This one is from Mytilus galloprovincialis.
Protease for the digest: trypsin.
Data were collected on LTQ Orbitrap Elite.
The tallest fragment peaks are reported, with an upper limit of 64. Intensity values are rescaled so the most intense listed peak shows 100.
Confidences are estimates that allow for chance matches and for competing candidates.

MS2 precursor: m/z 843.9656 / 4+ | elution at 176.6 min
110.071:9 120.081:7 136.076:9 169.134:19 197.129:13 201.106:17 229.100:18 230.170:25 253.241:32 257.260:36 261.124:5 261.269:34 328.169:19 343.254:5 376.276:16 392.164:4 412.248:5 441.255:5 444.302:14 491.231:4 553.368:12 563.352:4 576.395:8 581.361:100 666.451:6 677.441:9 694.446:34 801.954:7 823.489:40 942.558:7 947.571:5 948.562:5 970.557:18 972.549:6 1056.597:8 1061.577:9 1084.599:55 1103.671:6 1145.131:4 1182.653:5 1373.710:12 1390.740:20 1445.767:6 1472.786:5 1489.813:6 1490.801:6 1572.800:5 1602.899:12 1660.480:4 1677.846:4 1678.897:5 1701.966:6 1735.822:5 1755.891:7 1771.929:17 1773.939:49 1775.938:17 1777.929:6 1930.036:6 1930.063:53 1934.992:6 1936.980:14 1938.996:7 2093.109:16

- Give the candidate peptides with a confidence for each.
  [TMT6plex]-LTHIEFNPVYPMVIVGDDRGNVTSLK[TMT6plex]
Confidence in the match: 99%

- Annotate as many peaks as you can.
  110.071: immonium H | 120.081: immonium F | 136.076: immonium Y | 169.134: internal-PV-CO | 197.129: internal-PV | 201.106: internal-PM-CO | 229.100: internal-PM | 230.170: intact tag | 261.124: internal-YP | 328.169: internal-PMV | 343.254: b1 | 376.276: y1 | 392.164: internal-YPM | 412.248: b5^2+ | 441.255: internal-PMVI | 444.302: b2 | 491.231: internal-VYPM | 553.368: a3 | 563.352: b3-H2O | 576.395: y3 | 581.361: b3 | 666.451: a4 | 677.441: y4 | 694.446: b4 | 801.954: y13^2+ | 823.489: b5 | 942.558: a6 | 947.571: y7 | 970.557: b6 | 1056.597: a7 | 1084.599: b7 | 1103.671: y8 | 1145.131: y19^2+ | 1373.710: y11-NH3 | 1390.740: y11 | 1472.786: y12-NH3 | 1489.813: y12 | 1602.899: y13 | 1701.966: y14 | 1930.063: y16 | 2093.109: y17

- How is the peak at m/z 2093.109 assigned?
  That's y17 at m/z 2093.109, in other words the last 17 residues (YPMVIVGDDRGNVTSLK), charge 1+.

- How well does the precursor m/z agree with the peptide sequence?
  The error is +0.5 ppm relative to the theoretical m/z of 843.9652.

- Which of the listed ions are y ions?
  y1, y3, y4, y7, y8, y11, y12, y13, y14, y16, y17 and y19.

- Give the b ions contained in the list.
  b1, b2, b3, b4, b5, b6 and b7.